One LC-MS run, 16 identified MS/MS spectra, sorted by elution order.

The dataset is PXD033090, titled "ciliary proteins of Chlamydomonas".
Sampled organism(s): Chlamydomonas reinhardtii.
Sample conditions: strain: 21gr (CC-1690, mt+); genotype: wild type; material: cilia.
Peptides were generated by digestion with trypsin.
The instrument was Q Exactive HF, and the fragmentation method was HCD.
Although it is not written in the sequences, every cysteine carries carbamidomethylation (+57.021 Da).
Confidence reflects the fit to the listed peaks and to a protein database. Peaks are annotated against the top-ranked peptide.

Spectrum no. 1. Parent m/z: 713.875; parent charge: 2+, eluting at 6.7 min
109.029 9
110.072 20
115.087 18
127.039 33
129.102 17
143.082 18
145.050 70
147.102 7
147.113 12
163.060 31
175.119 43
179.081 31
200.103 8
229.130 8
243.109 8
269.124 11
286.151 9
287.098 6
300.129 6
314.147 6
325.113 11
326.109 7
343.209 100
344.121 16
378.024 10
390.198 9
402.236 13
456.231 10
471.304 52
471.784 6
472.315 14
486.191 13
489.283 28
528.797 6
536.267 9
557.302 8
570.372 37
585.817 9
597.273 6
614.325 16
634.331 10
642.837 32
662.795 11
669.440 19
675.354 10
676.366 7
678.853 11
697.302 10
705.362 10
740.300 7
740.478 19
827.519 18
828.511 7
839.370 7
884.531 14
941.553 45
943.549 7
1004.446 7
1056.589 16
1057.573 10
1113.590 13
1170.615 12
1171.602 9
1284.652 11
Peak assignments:
m/z 115.087: a2
m/z 143.082: b2
m/z 175.119: y1
m/z 200.103: b3
m/z 229.130: y2-NH3
m/z 243.109: internal AGGG
m/z 286.151: a5
m/z 287.098: internal GGGD
m/z 314.147: b5
m/z 343.209: y3
m/z 471.304: y4
m/z 486.191: b7
m/z 528.797: y11²⁺
m/z 557.302: y12²⁺
m/z 570.372: y5
m/z 585.817: y13²⁺
m/z 614.325: y14²⁺
m/z 642.837: y15²⁺
m/z 669.440: y6
m/z 705.362: parent-NH3²⁺
m/z 740.300: b11-H2O
m/z 740.478: y7
m/z 827.519: y8
m/z 839.370: b12-H2O
m/z 884.531: y9
m/z 941.553: y10
m/z 1056.589: y11
m/z 1170.615: y13
Call: AAGGGGDGGSAVVKPAR 99%
Bond coverage: 14 of 16 | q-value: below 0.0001 | Species: Chlamydomonas reinhardtii

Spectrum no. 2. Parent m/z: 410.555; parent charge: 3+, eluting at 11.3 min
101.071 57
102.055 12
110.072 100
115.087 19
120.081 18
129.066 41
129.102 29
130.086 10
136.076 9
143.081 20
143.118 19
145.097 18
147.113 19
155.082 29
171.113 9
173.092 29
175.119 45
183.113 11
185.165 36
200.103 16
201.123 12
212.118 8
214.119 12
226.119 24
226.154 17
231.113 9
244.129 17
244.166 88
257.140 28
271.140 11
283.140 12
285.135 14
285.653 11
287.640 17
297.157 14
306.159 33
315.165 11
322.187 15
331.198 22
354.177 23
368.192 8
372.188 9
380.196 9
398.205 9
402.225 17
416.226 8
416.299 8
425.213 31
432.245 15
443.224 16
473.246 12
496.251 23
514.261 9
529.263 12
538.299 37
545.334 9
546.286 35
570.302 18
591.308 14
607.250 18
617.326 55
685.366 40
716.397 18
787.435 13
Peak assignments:
m/z 101.071: a2
m/z 129.066: b2
m/z 129.102: y1-H2O
m/z 130.086: y1-NH3
m/z 147.113: y1
m/z 200.103: b3
m/z 214.119: internal AAA
m/z 226.119: internal AAT-H2O
m/z 226.154: y2-H2O
m/z 244.129: internal AAT
m/z 244.166: y2
m/z 283.140: b4-H2O
m/z 315.165: internal AATA
m/z 331.198: y3
m/z 354.177: b5-H2O
m/z 372.188: b5
m/z 425.213: b6-H2O
m/z 432.245: y4
m/z 443.224: b6
m/z 496.251: b7-H2O
m/z 514.261: b7
m/z 529.263: y5-NH3
m/z 546.286: y5
m/z 617.326: y6
m/z 716.397: y7
m/z 787.435: y8
Call: GAATAAAVANTSPK 99%
Bond coverage: 11 of 13 | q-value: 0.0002

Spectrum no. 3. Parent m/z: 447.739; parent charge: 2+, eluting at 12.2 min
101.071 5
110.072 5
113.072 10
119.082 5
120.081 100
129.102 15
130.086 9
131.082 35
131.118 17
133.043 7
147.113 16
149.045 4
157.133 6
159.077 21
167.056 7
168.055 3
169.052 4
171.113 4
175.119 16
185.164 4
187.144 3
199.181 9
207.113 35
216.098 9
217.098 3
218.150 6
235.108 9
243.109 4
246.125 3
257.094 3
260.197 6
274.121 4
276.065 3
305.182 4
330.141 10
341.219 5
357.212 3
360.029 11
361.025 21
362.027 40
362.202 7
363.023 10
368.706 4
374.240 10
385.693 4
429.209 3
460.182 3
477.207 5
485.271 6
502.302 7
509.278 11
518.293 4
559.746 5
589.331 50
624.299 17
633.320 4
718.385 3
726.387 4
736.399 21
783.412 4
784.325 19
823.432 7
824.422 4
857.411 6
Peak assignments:
m/z 101.071: imm Q
m/z 120.081: imm F
m/z 129.102: y1-H2O
m/z 130.086: y1-NH3
m/z 131.082: a2
m/z 147.113: y1
m/z 159.077: b2
m/z 207.113: internal SF-CO
m/z 216.098: internal SQ
m/z 217.098: internal SF-H2O
m/z 235.108: internal SF
m/z 243.109: internal QN
m/z 260.197: y2
m/z 330.141: internal SQN
m/z 357.212: y3-NH3
m/z 368.706: y6²⁺
m/z 374.240: y3
m/z 477.207: internal FSQN
m/z 485.271: y4-NH3
m/z 502.302: y4
m/z 589.331: y5
m/z 718.385: y6-H2O
m/z 736.399: y6
m/z 823.432: y7
Call: ASFSQNLK 99%
Bond coverage: 7 of 7 | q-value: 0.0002 | Species: Chlamydomonas reinhardtii

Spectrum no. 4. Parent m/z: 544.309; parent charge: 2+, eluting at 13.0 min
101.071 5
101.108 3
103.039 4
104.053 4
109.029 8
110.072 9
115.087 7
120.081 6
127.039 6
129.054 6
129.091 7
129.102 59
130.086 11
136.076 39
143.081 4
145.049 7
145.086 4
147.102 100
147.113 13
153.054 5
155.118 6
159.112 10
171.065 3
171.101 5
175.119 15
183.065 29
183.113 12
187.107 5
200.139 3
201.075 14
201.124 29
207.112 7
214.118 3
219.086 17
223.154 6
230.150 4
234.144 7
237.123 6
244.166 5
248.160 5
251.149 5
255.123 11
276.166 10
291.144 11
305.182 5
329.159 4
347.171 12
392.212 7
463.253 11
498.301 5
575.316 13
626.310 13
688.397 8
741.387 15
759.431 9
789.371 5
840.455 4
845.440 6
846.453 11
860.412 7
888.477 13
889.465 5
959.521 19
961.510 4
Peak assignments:
m/z 101.108: a1
m/z 175.119: y1
m/z 183.113: b2-NH3
m/z 200.139: b2
m/z 276.166: y2
m/z 575.316: y5
m/z 688.397: y6
m/z 759.431: y7
m/z 888.477: y8
m/z 959.521: y9
Call: KAEALGLETR 90%
Bond coverage: 7 of 9 | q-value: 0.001 | Species: Chlamydomonas reinhardtii

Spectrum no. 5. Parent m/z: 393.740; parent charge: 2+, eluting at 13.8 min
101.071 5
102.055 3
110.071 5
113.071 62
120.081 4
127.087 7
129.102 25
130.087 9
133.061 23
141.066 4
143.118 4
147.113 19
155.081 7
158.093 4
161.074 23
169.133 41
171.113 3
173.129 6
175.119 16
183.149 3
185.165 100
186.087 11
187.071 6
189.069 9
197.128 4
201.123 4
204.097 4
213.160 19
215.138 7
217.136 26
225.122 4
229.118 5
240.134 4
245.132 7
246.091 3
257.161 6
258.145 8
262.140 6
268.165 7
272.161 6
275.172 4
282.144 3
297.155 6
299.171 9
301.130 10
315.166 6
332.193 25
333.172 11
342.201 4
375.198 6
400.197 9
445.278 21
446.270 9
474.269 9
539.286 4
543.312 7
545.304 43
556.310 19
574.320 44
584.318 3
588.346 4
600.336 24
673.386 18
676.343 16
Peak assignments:
m/z 101.071: imm Q
m/z 102.055: imm E
m/z 129.102: y1-H2O
m/z 130.087: y1-NH3
m/z 147.113: y1
m/z 185.165: a2
m/z 213.160: b2
m/z 257.161: y2-H2O
m/z 258.145: y2-NH3
m/z 275.172: y2
m/z 299.171: internal LGQ
m/z 315.166: y3-NH3
m/z 332.193: y3
m/z 342.201: b3
m/z 445.278: y4
m/z 556.310: y5-H2O
m/z 574.320: y5
m/z 673.386: y6
Call: LVELGQK 99%
Bond coverage: 6 of 6 | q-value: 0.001

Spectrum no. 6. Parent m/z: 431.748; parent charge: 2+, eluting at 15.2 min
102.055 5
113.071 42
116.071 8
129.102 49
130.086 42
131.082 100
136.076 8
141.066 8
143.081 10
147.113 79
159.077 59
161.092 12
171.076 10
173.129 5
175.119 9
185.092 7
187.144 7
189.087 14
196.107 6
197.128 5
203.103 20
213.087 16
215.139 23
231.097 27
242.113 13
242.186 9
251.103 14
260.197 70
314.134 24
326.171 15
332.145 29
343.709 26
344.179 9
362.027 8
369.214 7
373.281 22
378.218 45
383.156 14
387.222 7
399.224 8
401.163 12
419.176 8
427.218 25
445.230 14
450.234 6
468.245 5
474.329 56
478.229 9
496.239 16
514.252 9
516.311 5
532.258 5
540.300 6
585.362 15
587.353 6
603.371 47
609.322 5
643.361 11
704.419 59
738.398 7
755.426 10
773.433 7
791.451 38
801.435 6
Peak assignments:
m/z 102.055: imm E
m/z 129.102: y1-H2O
m/z 130.086: y1-NH3
m/z 131.082: a2
m/z 141.066: b2-H2O
m/z 147.113: y1
m/z 159.077: b2
m/z 161.092: internal ST-CO
m/z 171.076: internal ST-H2O
m/z 187.144: internal TL-CO
m/z 189.087: internal ST
m/z 197.128: internal TL-H2O
m/z 203.103: internal TE-CO
m/z 213.087: internal TE-H2O
m/z 215.139: internal TL
m/z 231.097: internal TE
m/z 242.113: b3-H2O
m/z 242.186: y2-H2O
m/z 260.197: y2
m/z 314.134: internal TET-H2O
m/z 326.171: internal ETL-H2O
m/z 332.145: internal TET
m/z 343.709: y6-H2O²⁺
m/z 344.179: internal ETL
m/z 373.281: y3
m/z 387.222: y7-H2O²⁺
m/z 419.176: internal STET
m/z 445.230: internal TETL
m/z 474.329: y4
m/z 585.362: y5-H2O
m/z 603.371: y5
m/z 704.419: y6
m/z 773.433: y7-H2O
m/z 791.451: y7
Call: ASTETLLK 99%
Bond coverage: 7 of 7 | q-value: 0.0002

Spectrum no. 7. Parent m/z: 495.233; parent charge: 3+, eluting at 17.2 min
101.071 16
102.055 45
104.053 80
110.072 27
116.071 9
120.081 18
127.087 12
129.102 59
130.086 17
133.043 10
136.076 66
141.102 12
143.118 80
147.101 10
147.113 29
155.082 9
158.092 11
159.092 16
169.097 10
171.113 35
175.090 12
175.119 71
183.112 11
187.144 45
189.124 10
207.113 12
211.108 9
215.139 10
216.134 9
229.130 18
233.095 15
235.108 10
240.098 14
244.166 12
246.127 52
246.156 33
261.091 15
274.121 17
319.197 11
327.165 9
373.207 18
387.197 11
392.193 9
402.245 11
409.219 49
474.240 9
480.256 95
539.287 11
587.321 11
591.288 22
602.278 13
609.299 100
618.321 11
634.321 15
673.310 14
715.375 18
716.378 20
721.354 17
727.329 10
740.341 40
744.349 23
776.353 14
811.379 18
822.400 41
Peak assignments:
m/z 101.071: imm Q
m/z 102.055: imm E
m/z 104.053: imm M
m/z 136.076: imm Y
m/z 158.092: y1-NH3
m/z 175.119: y1
m/z 207.113: internal AY-CO
m/z 216.134: b2
m/z 229.130: y2-NH3
m/z 233.095: internal ME-CO
m/z 235.108: internal AY
m/z 246.156: y2
m/z 261.091: internal ME
m/z 274.121: internal AAM
m/z 327.165: b3-H2O
m/z 392.193: y3-NH3
m/z 409.219: y3
m/z 480.256: y4
m/z 591.288: y5-H2O
m/z 602.278: b5
m/z 609.299: y5
m/z 673.310: b6
m/z 727.329: b7-NH3
m/z 740.341: y6
m/z 744.349: b7
m/z 811.379: y7
Call: SKEQEAAMEAYAR 98%
Bond coverage: 9 of 12 | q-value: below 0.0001 | Species: Chlamydomonas reinhardtii

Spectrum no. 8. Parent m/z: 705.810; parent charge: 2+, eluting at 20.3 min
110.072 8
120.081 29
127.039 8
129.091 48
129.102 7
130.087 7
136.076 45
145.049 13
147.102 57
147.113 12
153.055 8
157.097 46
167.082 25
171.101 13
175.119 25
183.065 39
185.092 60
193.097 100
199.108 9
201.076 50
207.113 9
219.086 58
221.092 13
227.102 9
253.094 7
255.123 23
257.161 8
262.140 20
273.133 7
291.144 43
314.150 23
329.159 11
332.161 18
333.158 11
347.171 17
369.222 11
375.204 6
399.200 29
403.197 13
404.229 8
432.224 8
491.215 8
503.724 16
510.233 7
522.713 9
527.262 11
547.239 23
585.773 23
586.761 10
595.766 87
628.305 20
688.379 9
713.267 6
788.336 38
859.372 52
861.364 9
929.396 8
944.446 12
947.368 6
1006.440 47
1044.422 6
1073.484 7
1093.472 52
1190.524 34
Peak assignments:
m/z 110.072: imm H
m/z 120.081: imm F
m/z 129.102: y1-H2O
m/z 130.087: y1-NH3
m/z 136.076: imm Y
m/z 147.113: y1
m/z 157.097: internal PS-CO
m/z 167.082: internal PS-H2O
m/z 185.092: internal PS
m/z 193.097: a2
m/z 221.092: b2
m/z 253.094: internal HD
m/z 262.140: y2
m/z 314.150: internal PSF-H2O
m/z 332.161: internal PSF
m/z 399.200: y3
m/z 403.197: internal PSFA
m/z 503.724: y8²⁺
m/z 510.233: y4-NH3
m/z 527.262: y4
m/z 547.239: y9²⁺
m/z 586.761: y10-H2O²⁺
m/z 595.766: y10²⁺
m/z 628.305: y5
m/z 788.336: y6
m/z 859.372: y7
m/z 1006.440: y8
m/z 1093.472: y9
m/z 1190.524: y10
Call: GYPSFACTQHDK 99%
Bond coverage: 10 of 11 | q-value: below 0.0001 | Species: Chlamydomonas reinhardtii

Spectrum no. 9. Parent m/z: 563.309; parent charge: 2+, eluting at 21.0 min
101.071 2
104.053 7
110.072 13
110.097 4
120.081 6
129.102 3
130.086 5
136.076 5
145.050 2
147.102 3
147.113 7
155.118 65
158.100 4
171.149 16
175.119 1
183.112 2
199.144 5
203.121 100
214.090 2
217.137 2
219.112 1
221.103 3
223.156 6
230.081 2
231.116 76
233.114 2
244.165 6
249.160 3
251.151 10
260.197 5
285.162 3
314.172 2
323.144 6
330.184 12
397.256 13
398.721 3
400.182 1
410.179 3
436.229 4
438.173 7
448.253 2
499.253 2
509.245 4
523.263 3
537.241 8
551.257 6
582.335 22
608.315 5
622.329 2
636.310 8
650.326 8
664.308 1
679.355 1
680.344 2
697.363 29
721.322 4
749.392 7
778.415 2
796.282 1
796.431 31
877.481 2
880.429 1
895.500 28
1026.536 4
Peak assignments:
m/z 101.071: imm Q
m/z 104.053: imm M
m/z 110.072: imm H
m/z 129.102: y1-H2O
m/z 130.086: y1-NH3
m/z 147.113: y1
m/z 171.149: internal VV-CO
m/z 199.144: internal VV
m/z 203.121: a2
m/z 223.156: internal HI-CO
m/z 231.116: b2
m/z 251.151: internal HI
m/z 260.197: y2
m/z 314.172: internal VVD
m/z 323.144: internal GQH
m/z 330.184: b3
m/z 397.256: y3
m/z 398.721: y7²⁺
m/z 400.182: internal VDGQ
m/z 436.229: internal GQHI
m/z 438.173: internal DGQH
m/z 448.253: y8²⁺
m/z 582.335: y5
m/z 679.355: y6-H2O
m/z 697.363: y6
m/z 778.415: y7-H2O
m/z 796.431: y7
m/z 877.481: y8-H2O
m/z 895.500: y8
m/z 1026.536: y9
Call: VMVVDGQHIK 99%
Bond coverage: 8 of 9 | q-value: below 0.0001 | Species: Chlamydomonas reinhardtii

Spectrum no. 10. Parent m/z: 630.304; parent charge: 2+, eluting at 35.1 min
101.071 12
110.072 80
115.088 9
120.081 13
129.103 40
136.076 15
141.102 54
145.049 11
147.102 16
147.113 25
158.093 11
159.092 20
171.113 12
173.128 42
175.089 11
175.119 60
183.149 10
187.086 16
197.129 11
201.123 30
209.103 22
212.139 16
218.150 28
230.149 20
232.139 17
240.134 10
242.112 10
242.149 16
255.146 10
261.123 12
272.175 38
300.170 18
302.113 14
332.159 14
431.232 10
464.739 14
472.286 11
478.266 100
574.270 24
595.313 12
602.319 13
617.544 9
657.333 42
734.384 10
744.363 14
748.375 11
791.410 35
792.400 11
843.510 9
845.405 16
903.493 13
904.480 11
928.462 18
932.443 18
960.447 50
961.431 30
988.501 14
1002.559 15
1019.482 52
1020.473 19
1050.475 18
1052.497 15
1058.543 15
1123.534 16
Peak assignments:
m/z 158.093: y1-NH3
m/z 159.092: imm W
m/z 175.119: y1
m/z 272.175: a2
m/z 300.170: b2
m/z 431.232: y4
m/z 657.333: y6
m/z 744.363: y7
m/z 845.405: y8
m/z 960.447: y9
Call: LWDTSPEANAR 99%
Bond coverage: 6 of 10 | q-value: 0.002 | Species: Chlamydomonas reinhardtii

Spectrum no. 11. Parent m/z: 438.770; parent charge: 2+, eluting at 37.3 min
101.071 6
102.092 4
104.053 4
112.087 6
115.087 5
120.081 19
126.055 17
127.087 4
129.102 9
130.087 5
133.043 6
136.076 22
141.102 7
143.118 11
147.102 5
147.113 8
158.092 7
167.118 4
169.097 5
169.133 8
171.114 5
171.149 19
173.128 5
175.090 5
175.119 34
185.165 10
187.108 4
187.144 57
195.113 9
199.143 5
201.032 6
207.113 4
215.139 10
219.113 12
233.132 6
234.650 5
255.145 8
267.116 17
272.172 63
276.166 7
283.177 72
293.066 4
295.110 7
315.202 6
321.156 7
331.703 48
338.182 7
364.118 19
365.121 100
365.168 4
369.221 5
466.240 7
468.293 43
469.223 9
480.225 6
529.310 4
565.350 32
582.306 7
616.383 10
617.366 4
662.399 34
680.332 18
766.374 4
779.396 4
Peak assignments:
m/z 112.087: imm R-NH3
m/z 158.092: y1-NH3
m/z 167.118: internal PP-CO
m/z 175.119: y1
m/z 187.144: a2
m/z 195.113: internal PP
m/z 215.139: b2
m/z 234.650: y4²⁺
m/z 255.145: y2-NH3
m/z 272.172: y2
m/z 283.177: y5²⁺
m/z 331.703: y6²⁺
m/z 468.293: y4
m/z 565.350: y5
m/z 662.399: y6
Call: TLPPPVPR 95%
Bond coverage: 5 of 7 | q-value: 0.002 | Species: Chlamydomonas reinhardtii

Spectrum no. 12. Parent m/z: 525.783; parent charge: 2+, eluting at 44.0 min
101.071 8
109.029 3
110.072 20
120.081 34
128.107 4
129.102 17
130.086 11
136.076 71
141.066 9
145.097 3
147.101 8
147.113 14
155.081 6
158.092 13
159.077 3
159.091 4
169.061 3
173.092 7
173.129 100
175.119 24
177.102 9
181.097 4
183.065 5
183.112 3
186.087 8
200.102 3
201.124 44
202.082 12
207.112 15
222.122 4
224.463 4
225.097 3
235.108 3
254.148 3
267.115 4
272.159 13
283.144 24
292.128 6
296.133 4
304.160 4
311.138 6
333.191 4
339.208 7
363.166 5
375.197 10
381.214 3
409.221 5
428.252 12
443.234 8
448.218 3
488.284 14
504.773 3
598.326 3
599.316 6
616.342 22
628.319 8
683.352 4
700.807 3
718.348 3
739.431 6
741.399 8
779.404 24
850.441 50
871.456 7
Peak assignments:
m/z 101.071: imm Q
m/z 136.076: imm Y
m/z 158.092: y1-NH3
m/z 173.129: a2
m/z 175.119: y1
m/z 183.112: b2-H2O
m/z 201.124: b2
m/z 207.112: internal AY-CO
m/z 235.108: internal AY
m/z 254.148: b3-H2O
m/z 272.159: b3
m/z 292.128: internal YQ
m/z 304.160: y2
m/z 363.166: internal AYQ
m/z 375.197: y3
m/z 488.284: y4
m/z 598.326: y5-H2O
m/z 599.316: y5-NH3
m/z 616.342: y5
m/z 779.404: y6
m/z 850.441: y7
Call: SLAYQLAER 99%
Bond coverage: 7 of 8 | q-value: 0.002 | Species: Chlamydomonas reinhardtii

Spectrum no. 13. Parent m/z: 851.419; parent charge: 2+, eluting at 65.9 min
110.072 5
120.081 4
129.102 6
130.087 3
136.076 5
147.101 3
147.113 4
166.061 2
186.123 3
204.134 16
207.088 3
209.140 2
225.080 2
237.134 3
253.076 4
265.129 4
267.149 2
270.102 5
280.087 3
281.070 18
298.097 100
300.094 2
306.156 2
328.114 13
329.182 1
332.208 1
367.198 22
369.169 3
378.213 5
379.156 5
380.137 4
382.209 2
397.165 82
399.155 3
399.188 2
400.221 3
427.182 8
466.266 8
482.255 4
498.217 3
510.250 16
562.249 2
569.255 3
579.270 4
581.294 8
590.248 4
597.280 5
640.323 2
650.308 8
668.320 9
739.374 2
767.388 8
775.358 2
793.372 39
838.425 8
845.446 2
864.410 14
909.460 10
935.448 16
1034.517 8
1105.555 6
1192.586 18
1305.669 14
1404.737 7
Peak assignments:
m/z 110.072: imm H
m/z 129.102: y1-H2O
m/z 130.087: y1-NH3
m/z 136.076: imm Y
m/z 147.113: y1
m/z 186.123: y2-H2O
m/z 204.134: y2
m/z 209.140: internal HV-CO
m/z 237.134: internal HV
m/z 270.102: a2
m/z 280.087: b2-H2O
m/z 298.097: b2
m/z 328.114: internal PDD
m/z 329.182: internal SAVA
m/z 367.198: y3
m/z 369.169: a3
m/z 379.156: b3-H2O
m/z 397.165: b3
m/z 427.182: internal PDDV
m/z 466.266: y4
m/z 482.255: a4
m/z 510.250: b4
m/z 579.270: b5-H2O
m/z 581.294: y5
m/z 590.248: internal PDDVY
m/z 597.280: b5
m/z 640.323: a6
m/z 650.308: b6-H2O
m/z 668.320: b6
m/z 767.388: b7
m/z 775.358: y7-H2O
m/z 793.372: y7
m/z 838.425: b8
m/z 864.410: y8
m/z 909.460: b9
m/z 935.448: y9
m/z 1034.517: y10
m/z 1105.555: y11
m/z 1192.586: y12
m/z 1305.669: y13
m/z 1404.737: y14
Call: CHVISAVAAPDDVYGK 99%
Bond coverage: 13 of 15 | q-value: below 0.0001

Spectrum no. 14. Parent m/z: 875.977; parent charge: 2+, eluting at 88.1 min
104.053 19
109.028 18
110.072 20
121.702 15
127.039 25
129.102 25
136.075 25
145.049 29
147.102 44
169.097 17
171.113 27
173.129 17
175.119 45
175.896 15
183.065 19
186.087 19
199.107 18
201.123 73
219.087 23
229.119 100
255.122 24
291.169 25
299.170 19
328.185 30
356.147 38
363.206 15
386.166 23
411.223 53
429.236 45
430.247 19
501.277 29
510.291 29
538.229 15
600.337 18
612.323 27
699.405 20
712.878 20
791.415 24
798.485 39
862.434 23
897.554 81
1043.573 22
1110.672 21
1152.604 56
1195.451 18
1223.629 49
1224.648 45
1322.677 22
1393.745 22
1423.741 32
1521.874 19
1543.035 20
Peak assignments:
m/z 110.072: imm H
m/z 129.102: y1-H2O
m/z 186.087: internal AGG
m/z 201.123: a2
m/z 229.119: b2
m/z 291.169: y3
m/z 299.170: internal AVAG
m/z 328.185: b3
m/z 411.223: b4-H2O
m/z 429.236: b4
m/z 510.291: b5-H2O
m/z 612.323: y14²⁺
m/z 1152.604: y13
m/z 1223.629: y14
m/z 1423.741: y16
Call: DLVTVAGGGAQHLAVAGSK 90%
Bond coverage: 6 of 18 | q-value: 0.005 | Species: Chlamydomonas reinhardtii

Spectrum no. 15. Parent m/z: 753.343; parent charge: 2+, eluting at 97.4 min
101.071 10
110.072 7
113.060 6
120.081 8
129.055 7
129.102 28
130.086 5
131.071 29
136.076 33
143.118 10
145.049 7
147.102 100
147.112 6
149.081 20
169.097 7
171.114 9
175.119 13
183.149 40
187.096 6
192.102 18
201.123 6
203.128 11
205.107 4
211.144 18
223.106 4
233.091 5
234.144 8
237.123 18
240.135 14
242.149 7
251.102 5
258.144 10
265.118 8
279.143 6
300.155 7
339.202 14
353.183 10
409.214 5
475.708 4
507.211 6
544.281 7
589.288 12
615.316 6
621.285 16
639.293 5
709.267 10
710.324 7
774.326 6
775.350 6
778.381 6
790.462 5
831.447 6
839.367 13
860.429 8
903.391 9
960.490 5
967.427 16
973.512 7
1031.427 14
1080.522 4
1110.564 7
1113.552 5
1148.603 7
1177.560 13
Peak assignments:
m/z 101.071: imm Q
m/z 136.076: imm Y
m/z 175.119: y1
m/z 237.123: a2
m/z 265.118: b2
m/z 409.214: y3
m/z 507.211: y8-H2O²⁺
m/z 589.288: y10-CH4SO²⁺
m/z 621.285: y10²⁺
m/z 639.293: y5-CH4SO
m/z 710.324: y6-CH4SO
m/z 774.326: y6
m/z 839.367: y7-CH4SO
m/z 967.427: y8-CH4SO
m/z 1031.427: y8
m/z 1177.560: y10-CH4SO
Call: YTPLQEAM(ox)M(ox)YAR 90%
Bond coverage: 5 of 11 | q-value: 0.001 | Species: Chlamydomonas reinhardtii

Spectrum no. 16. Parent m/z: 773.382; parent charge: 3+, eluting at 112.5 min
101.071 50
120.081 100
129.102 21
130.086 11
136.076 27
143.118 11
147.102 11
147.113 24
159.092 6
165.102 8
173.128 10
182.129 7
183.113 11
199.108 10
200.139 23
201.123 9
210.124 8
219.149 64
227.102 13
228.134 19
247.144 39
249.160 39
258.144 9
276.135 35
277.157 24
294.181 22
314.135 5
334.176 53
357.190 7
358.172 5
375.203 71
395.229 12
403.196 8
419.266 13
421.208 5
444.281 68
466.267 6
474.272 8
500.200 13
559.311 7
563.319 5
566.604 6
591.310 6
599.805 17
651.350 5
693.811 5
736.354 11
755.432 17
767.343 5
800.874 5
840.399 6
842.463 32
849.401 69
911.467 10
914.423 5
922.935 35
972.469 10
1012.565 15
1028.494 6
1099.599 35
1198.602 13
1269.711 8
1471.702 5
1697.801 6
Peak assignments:
m/z 101.071: imm Q
m/z 120.081: imm F
m/z 129.102: y1-H2O
m/z 130.086: y1-NH3
m/z 136.076: imm Y
m/z 147.113: y1
m/z 199.108: internal PE-CO
m/z 200.139: internal QV-CO
m/z 219.149: a2
m/z 227.102: internal PE
m/z 228.134: internal QV
m/z 247.144: b2
m/z 276.135: internal FQ
m/z 277.157: y2-NH3
m/z 294.181: y2
m/z 314.135: internal PES
m/z 357.190: b3-H2O
m/z 358.172: internal GQAT
m/z 375.203: b3
m/z 395.229: y3
m/z 466.267: y4
m/z 474.272: b4
m/z 500.200: internal PESAD
m/z 599.805: y10²⁺
m/z 651.350: y6
m/z 736.354: y13²⁺
m/z 800.874: y14²⁺
m/z 840.399: y15-H2O²⁺
m/z 849.401: y15²⁺
m/z 911.467: y8
m/z 914.423: y16-NH3²⁺
m/z 922.935: y16²⁺
m/z 972.469: y17²⁺
m/z 1198.602: y10
m/z 1471.702: y13
m/z 1697.801: y15
Call: VFQVFPESADMRPYGQATFK 99%
Bond coverage: 13 of 19 | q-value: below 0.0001